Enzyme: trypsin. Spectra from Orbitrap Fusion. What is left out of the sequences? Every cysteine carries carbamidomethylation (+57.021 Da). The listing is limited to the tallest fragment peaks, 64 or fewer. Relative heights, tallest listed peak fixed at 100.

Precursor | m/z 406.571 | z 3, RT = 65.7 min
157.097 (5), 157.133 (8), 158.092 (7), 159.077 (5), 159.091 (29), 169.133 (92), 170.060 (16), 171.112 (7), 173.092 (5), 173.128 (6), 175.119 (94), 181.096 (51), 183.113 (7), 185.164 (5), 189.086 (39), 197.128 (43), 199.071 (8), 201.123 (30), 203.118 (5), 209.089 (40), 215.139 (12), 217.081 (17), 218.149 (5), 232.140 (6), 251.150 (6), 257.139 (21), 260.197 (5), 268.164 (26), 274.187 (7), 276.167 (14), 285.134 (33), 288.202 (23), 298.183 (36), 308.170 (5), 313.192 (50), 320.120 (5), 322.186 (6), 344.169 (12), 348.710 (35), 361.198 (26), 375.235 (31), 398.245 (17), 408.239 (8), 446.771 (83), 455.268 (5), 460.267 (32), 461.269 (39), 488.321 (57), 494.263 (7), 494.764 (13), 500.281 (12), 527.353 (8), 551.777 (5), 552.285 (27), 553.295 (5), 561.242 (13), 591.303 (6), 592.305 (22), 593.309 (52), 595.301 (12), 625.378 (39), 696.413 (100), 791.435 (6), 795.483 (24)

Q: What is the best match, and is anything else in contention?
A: EPVPVAHLTVR
Confidence in the match: secure
Could also be: nothing close

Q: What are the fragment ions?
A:
158.092,y1-17
175.119,y1
209.089,b2-18
268.164,internal PVA
274.187,y2
298.183,y8(3+)
308.170,internal VAH
313.192,y5(2+)
322.186,internal AHL
348.710,y6(2+)
375.235,y3
398.245,y7(2+)
446.771,y8(2+)
488.321,y4
625.378,y5
696.413,y6
795.483,y7